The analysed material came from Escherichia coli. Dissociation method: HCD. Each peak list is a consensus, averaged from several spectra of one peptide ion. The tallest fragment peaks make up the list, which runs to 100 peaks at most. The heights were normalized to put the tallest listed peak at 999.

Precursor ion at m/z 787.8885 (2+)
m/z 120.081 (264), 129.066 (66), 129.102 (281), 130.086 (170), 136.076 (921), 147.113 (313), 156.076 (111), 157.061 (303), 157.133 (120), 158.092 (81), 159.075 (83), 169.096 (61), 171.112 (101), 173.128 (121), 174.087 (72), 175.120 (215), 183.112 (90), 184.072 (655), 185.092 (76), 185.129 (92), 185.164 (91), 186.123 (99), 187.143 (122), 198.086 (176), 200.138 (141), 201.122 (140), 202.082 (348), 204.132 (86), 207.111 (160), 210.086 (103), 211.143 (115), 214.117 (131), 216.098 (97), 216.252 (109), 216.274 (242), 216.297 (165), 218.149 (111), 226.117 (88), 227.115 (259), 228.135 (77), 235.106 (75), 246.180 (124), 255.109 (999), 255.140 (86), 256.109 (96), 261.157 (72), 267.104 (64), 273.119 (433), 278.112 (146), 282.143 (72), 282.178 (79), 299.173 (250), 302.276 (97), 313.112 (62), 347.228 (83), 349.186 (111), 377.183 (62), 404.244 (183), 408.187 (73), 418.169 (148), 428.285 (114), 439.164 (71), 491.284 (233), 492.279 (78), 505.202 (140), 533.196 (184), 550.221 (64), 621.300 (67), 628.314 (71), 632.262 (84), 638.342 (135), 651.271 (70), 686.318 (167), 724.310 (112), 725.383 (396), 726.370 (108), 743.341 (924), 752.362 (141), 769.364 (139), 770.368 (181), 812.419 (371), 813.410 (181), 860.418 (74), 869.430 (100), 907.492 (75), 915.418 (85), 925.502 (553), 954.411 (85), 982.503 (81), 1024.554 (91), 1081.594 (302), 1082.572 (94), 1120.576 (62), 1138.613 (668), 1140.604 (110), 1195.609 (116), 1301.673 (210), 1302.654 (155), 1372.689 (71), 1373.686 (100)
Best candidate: [+58.0055]-GSAYGGVLSSFSGTVK 99%
Elemental formula: C69H107N17O25
Theoretical neutral mass: 1573.7624 Da
Stretches of unproven order: G1-S2
Assignments:
120.081  immonium F
129.102  y1-H2O
130.086  y1-NH3
136.076  immonium Y
147.113  y1
214.117  int GGV
246.180  y2
278.112  int YGG
347.228  y3
377.183  int YGGV
404.244  y4
491.284  y5
492.279  y5 iso1
533.196  b6-H2O
632.262  b7-H2O
638.342  y6
725.383  y7
812.419  y8
813.410  y8 iso1
907.492  y9-H2O
925.502  y9
1024.554  y10
1081.594  y11
1120.576  y12-H2O
1138.613  y12
1301.673  y13
1372.689  y14
1373.686  y14 iso1